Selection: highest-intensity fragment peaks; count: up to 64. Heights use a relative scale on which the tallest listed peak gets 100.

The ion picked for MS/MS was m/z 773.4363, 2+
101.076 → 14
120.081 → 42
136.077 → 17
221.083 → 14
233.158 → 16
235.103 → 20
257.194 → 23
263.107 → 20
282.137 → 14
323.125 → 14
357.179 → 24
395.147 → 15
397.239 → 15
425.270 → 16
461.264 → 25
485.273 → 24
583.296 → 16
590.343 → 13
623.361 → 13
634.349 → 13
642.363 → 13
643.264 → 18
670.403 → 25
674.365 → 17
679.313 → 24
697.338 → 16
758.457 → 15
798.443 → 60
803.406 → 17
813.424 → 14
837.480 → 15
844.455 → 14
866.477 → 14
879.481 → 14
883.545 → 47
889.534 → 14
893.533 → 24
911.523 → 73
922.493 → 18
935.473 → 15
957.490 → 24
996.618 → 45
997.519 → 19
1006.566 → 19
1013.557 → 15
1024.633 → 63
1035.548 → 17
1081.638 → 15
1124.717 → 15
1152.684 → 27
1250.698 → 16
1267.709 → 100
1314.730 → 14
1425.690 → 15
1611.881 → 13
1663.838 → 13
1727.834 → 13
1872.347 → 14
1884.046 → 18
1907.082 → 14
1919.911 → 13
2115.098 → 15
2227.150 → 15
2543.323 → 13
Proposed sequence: EIARTVQILGADFI
Probability: 0.99
Precursor mass error: +1.2 ppm | Share of listed intensity explained: 43% | Bond coverage: 7 of 13 | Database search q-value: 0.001 | Source protein: Tartrate-resistant acid phosphatase type 5 (ACP5, P13686) | Taxon: Homo sapiens | Observed mass: 1544.858 Da | Stretches of unproven order: E1-V6, F13-I14
Matched peaks: 670.403 b(6), 798.443 b(7), 911.523 b(8), 1024.633 b(9), 1081.638 b(10), 1152.684 b(11), 1267.709 b(12), 634.349 b(12)^2, 893.533 b(8)-H2O, 1006.566 b(9)-H2O, 1250.698 b(12)-NH3, 883.545 a(8), 996.618 a(9), 357.179 internal LGAD, 120.081 F immonium

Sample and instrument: Species: Homo sapiens. Sample conditions: run type: fraction series; strain: IHW09052; material: HLA-homozygous B lymphoblastoid cells; medium: RPMI with 15% fetal bovine serum and sodium pyruvate; extract: HLA-DQ-bound peptides (SPVL3 antibody affinity eluate); fraction: RP-HPLC fraction 26. The peptides under study were measured in the absence of a protease digestion step. Recorded on TripleTOF 5600.